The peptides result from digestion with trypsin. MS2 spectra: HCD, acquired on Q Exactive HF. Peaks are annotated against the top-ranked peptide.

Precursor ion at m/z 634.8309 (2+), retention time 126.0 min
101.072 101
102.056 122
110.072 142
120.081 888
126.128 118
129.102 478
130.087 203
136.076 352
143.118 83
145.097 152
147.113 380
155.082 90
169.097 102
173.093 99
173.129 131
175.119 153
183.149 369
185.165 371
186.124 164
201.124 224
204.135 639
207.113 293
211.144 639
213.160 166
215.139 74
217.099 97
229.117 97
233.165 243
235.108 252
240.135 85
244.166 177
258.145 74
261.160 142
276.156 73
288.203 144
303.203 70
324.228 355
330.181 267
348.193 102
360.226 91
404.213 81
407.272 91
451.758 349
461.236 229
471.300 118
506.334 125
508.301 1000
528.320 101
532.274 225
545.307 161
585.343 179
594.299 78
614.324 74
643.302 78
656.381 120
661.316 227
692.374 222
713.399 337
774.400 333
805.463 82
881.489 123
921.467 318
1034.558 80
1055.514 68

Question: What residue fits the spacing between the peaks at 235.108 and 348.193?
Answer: Difference 113.085, in line with leucine or isoleucine (L/I) (residue mass 113.084).

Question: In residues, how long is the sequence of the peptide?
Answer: 12 residues in total.

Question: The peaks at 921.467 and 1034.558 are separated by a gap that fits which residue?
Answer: A gap of 113.091 fits leucine or isoleucine (L/I), residue mass 113.084.

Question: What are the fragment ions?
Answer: y1 +K = 147.113; y2 +E = 276.156; y4 +GA = 404.213; y5 +G = 461.236; y6 +A = 532.274; y7 +E = 661.316; y8 +L = 774.400; y9 +F = 921.467; y10 +I = 1034.558; b2 +FS = 235.108; b3 +I = 348.193; y1-H2O = 129.102; y1-NH3 = 130.087; y2-H2O = 258.145; y7-H2O = 643.302; b2-H2O = 217.099; b3-H2O = 330.181; a2 = 207.113; imm. E = 102.056; imm. F = 120.081

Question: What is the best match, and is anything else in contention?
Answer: FSIFLEAGGAEK
Posterior probability: 99%

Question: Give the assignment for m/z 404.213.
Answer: What appears at m/z 404.213 is y4, namely the last 4 residues (GAEK), charge 1+.

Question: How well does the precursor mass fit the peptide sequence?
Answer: Error in ppm: +1.9 (calculated m/z 634.8297).

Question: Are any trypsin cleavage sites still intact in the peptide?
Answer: Missed sites: 0.